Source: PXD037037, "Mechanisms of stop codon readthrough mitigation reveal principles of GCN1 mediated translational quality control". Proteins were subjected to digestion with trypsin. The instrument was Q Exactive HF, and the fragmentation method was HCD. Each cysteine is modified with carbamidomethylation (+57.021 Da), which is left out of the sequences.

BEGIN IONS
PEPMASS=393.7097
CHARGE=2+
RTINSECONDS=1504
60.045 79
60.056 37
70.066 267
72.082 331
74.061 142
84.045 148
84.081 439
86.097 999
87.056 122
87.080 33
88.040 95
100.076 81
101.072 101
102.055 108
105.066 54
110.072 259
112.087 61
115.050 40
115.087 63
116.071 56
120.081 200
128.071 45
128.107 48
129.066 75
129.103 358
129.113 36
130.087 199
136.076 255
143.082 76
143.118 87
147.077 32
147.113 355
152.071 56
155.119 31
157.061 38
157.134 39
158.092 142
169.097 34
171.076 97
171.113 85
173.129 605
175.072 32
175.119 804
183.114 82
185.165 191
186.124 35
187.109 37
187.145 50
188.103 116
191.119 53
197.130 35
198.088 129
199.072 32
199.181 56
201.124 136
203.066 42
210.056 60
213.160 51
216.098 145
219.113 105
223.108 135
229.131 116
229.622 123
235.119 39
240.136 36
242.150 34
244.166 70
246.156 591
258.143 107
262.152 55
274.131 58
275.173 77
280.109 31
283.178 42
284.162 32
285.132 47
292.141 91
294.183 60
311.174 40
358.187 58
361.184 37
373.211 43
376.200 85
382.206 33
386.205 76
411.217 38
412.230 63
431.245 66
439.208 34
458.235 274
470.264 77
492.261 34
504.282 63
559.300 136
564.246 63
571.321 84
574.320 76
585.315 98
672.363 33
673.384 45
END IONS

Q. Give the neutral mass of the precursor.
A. 785.405 Da, the result of (m/z minus 1.00728) times 2.

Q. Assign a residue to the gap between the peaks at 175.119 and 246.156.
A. For a gap of 71.037, the match is alanine (A), with residue mass 71.037.

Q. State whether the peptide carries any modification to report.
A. No reportable modification.

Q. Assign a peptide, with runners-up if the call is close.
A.
#1 NTLPDAR, firm

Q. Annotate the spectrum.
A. 175.119: y1; 246.156: y2; 361.184: y3; 458.235: y4; 229.622: y4(2+); 571.321: y5; 672.363: y6; 216.098: b2; 158.092: y1-17; 229.131: y2-17; 198.088: b2-18; 199.072: b2-17; 311.174: b3-18; 87.056: a1; 188.103: a2; 70.066: imm(P); 74.061: imm(T); 86.097: imm(L/I); 88.040: imm(D); 112.087: imm(R-17); 129.113: imm(R)